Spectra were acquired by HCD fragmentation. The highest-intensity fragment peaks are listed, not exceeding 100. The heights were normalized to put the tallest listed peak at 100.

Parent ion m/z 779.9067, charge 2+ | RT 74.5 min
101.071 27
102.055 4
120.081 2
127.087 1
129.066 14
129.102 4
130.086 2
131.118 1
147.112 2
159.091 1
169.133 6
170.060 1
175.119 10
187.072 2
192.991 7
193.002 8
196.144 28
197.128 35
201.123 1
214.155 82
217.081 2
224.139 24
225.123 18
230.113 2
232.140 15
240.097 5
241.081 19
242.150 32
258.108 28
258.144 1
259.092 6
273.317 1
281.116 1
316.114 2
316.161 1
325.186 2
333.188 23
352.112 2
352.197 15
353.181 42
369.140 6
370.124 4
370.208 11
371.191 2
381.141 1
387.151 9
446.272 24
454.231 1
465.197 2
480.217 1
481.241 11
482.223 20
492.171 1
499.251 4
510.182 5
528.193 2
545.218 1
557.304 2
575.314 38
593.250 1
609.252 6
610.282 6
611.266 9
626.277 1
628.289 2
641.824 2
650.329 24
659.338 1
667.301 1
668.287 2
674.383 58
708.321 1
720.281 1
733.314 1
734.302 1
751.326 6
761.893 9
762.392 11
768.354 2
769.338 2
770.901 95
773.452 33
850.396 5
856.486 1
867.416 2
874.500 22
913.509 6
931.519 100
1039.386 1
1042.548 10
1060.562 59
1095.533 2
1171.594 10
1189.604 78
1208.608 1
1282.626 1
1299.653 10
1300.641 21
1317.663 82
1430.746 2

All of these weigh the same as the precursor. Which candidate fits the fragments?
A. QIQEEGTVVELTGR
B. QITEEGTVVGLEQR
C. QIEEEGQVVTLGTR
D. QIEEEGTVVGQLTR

Chosen: A (QIQEEGTVVELTGR).

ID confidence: confident, 99%
Peak labels: 101.071 (a1), 102.055 (immonium E), 175.119 (y1), 187.072 (internal EG), 201.123 (internal TV), 214.155 (a2), 224.139 (b2-H2O), 225.123 (b2-NH3), 230.113 (internal QE-CO), 232.140 (y2), 240.097 (internal QE-H2O), 241.081 (internal EE-H2O), 242.150 (b2), 258.108 (internal QE), 258.144 (internal GTV), 259.092 (internal EE), 316.114 (internal EEG), 316.161 (y3-NH3), 333.188 (y3), 352.197 (b3-H2O), 353.181 (b3-NH3), 369.140 (internal QEE-H2O), 370.208 (b3), 371.191 (internal IQE), 387.151 (internal QEE), 446.272 (y4), 481.241 (b4-H2O), 482.223 (b4-NH3), 499.251 (b4), 557.304 (y5-H2O), 575.314 (y5), 610.282 (b5-H2O), 611.266 (b5-NH3), 628.289 (b5), 650.329 (y12-H2O²⁺), 659.338 (y12²⁺), 667.301 (b6-H2O), 668.287 (b6-NH3), 674.383 (y6), 768.354 (b7-H2O), 769.338 (b7-NH3), 770.901 (prec-H2O²⁺), 773.452 (y7), 856.486 (y8-H2O), 867.416 (b8-H2O), 874.500 (y8), 913.509 (y9-H2O), 931.519 (y9), 1042.548 (y10-H2O), 1060.562 (y10), 1095.533 (b10-H2O), 1171.594 (y11-H2O), 1189.604 (y11), 1208.608 (b11-H2O), 1299.653 (y12-H2O), 1300.641 (y12-NH3), 1317.663 (y12), 1430.746 (y13)